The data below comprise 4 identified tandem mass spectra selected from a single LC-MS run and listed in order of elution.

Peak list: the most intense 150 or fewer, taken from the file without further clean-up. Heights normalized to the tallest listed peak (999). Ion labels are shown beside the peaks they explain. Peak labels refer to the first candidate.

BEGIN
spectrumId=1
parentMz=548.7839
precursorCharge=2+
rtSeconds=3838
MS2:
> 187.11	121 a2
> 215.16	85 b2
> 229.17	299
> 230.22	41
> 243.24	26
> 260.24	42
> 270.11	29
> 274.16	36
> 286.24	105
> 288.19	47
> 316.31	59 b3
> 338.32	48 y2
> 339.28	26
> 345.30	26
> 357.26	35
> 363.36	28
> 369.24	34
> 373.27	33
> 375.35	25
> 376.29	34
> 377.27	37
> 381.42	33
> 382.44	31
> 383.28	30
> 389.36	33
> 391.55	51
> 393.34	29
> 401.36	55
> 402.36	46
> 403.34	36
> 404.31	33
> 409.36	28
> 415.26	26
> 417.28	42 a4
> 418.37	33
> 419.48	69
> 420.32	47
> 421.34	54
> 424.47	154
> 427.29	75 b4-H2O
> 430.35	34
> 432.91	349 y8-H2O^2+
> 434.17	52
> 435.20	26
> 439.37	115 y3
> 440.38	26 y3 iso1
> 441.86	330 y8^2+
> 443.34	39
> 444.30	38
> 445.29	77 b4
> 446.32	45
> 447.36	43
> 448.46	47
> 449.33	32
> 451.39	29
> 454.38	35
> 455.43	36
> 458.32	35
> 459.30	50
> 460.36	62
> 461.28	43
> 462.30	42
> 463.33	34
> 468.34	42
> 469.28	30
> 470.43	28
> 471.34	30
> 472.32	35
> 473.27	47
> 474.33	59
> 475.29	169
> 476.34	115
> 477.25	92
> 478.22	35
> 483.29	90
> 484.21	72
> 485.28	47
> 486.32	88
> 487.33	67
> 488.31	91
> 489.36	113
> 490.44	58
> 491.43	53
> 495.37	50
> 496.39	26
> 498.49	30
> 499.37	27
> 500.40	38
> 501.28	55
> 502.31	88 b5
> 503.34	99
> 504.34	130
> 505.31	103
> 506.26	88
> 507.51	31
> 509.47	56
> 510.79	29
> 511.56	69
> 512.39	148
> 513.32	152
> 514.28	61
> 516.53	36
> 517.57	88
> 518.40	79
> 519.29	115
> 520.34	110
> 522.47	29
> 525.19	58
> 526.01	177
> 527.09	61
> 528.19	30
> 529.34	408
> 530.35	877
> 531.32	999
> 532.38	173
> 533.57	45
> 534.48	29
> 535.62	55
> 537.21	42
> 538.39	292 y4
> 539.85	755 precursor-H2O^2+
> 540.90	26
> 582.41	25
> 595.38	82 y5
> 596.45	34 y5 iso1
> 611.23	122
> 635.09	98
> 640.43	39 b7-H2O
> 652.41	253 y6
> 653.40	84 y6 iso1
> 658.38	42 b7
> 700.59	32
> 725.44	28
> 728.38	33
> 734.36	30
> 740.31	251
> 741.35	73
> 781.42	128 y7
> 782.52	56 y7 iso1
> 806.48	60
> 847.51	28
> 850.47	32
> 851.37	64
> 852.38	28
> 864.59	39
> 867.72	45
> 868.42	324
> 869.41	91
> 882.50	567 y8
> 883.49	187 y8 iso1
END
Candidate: TLTQ(deam)GGVTYR (very strong, 99%)
Formula: C47H77N13O17
Error: -2.5 ppm
Bonds covered: 7 of 9
Protein: Four and a half LIM domains protein 3 (FHL3, Q13643)
Observed mass: 1095.553 Da

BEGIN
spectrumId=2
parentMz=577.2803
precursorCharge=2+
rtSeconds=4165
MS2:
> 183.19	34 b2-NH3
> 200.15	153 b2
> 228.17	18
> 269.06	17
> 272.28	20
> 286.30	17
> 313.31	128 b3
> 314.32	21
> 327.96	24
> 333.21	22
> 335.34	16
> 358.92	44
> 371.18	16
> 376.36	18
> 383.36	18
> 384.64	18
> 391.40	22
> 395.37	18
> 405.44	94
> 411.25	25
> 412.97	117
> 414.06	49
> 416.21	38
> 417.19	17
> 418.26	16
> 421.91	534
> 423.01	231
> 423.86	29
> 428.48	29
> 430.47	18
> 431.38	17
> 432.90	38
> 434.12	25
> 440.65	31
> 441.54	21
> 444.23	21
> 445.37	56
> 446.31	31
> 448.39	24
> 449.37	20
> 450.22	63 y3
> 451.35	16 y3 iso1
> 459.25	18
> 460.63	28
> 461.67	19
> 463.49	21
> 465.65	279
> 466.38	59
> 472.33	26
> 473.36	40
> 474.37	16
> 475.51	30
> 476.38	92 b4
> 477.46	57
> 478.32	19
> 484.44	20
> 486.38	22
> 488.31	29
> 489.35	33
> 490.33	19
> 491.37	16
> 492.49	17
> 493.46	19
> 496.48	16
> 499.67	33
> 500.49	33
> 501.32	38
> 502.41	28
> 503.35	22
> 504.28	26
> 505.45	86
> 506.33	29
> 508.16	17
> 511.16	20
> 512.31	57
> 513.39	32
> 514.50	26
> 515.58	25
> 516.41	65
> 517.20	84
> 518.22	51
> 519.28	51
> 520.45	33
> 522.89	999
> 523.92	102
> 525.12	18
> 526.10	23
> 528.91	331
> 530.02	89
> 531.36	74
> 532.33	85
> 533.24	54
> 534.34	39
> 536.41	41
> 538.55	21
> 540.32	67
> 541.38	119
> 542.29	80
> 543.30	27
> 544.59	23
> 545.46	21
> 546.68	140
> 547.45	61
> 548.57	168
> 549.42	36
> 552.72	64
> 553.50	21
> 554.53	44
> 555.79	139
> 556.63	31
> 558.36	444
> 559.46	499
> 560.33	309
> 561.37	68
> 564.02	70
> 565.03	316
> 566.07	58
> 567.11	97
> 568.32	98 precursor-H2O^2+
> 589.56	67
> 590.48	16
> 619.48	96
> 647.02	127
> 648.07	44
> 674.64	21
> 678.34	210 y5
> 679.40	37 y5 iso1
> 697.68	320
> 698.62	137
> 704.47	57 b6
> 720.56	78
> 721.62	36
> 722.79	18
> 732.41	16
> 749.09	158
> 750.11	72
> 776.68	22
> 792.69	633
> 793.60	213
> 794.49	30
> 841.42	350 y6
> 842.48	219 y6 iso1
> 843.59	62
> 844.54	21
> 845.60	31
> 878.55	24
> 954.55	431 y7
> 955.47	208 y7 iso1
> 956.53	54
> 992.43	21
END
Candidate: AQLYIDC(pam)EK (strong, 90%)
Formula: C50H80N12O17S
Error: -2.1 ppm
Bonds covered: 4 of 8
Protein: Thrombospondin-1 (THBS1, P07996)
Observed mass: 1152.546 Da

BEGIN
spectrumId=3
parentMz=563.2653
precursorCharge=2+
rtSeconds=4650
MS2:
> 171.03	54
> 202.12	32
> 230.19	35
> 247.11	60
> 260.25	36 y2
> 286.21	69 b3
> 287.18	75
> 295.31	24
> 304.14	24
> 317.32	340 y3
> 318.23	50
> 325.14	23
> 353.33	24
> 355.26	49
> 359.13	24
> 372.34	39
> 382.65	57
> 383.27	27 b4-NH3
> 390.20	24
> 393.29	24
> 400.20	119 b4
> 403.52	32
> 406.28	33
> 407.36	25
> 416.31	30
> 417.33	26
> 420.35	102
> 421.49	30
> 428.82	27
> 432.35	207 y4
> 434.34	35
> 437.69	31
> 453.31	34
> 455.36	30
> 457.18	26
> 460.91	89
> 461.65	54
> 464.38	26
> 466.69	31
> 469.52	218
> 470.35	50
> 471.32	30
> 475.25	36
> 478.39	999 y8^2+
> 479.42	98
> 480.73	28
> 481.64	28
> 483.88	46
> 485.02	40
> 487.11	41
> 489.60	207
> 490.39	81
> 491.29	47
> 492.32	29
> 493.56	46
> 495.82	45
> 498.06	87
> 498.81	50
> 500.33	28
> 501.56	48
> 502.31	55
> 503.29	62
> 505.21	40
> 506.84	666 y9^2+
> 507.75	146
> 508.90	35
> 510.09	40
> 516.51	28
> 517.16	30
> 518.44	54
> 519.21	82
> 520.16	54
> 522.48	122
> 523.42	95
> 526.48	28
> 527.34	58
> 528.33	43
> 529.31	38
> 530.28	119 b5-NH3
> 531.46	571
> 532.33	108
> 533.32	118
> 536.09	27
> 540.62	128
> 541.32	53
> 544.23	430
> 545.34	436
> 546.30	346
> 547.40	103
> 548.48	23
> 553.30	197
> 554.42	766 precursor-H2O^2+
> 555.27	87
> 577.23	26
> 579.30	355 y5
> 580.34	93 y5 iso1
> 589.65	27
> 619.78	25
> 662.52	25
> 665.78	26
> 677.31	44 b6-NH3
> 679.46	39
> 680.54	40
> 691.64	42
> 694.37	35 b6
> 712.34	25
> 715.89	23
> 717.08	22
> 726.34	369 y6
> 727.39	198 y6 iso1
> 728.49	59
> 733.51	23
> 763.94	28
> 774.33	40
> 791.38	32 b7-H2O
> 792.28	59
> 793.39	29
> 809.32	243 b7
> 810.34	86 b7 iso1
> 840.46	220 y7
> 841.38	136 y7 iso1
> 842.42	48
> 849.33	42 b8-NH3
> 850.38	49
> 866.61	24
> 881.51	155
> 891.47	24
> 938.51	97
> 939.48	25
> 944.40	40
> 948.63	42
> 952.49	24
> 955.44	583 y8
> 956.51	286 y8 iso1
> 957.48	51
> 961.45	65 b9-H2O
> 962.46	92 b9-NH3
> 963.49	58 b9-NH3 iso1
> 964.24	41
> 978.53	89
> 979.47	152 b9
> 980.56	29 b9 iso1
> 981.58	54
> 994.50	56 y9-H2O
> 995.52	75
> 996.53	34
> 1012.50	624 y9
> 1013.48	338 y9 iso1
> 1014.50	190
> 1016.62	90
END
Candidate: IGN(deam)NFM(ox)DGLK (strong, 85%); else IGNN(deam)FM(ox)DGLK (very weak, 15%)
The peaks do not settle the modification site.
Formula: C48H76N12O17S
Error: -1.0 ppm
Bonds covered: 9 of 9
Protein: Calponin-1 (CNN1, P51911)
Observed mass: 1124.516 Da

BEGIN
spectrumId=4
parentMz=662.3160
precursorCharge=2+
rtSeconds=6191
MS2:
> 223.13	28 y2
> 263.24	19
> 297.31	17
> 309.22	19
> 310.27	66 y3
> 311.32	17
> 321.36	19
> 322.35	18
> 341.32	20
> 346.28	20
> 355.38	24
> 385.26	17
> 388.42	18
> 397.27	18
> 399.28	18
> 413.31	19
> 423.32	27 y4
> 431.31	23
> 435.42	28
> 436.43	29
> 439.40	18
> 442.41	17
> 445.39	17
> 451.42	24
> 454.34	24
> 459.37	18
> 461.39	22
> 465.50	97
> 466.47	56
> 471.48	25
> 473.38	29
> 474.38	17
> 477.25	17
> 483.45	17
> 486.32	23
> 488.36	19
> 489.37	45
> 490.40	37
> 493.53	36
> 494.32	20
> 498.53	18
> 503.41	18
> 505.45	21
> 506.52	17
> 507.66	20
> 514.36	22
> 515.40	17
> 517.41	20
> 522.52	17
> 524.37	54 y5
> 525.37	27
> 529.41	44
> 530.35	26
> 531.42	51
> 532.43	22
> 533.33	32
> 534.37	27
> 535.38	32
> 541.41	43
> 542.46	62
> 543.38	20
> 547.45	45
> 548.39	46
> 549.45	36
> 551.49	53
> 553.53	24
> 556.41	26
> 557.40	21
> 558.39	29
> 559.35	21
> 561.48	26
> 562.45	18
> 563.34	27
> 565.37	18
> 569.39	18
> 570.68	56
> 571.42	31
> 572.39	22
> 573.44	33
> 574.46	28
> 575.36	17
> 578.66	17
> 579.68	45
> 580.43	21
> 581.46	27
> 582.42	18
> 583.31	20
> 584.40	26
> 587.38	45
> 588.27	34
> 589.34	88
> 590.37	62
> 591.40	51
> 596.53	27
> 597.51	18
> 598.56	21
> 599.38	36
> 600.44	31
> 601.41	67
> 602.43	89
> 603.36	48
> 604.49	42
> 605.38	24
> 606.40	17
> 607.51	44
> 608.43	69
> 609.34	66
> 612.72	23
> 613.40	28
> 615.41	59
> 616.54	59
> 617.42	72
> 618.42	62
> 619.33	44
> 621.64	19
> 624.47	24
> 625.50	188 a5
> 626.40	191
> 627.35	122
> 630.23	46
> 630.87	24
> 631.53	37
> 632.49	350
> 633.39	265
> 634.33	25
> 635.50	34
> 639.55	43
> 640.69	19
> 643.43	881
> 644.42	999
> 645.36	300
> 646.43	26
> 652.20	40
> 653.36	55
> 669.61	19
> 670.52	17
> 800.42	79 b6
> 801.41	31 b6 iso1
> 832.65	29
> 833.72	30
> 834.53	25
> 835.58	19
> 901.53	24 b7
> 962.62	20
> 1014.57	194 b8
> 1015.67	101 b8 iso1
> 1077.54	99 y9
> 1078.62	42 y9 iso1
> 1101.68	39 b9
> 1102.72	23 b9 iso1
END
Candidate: VFDKYM(ox)TISGF (strong, 90%)
Formula: C62H90N12O18S
Error: -3.2 ppm
Bonds covered: 5 of 10
Protein: Annexin A5 (ANXA5, P08758)
Observed mass: 1322.617 Da

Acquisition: In terms of species, the sample is from Homo sapiens. Sample conditions: material: carotid atherosclerotic plaque tissue; clinical group: carotid atherosclerosis; method: SDS-PAGE in-gel tryptic digest, label-free LC-MS/MS; fraction: gel band 16. Cleavage enzyme: trypsin. Fragmentation method: CID. Fragment masses are of low resolution, good to about 0.5 m/z.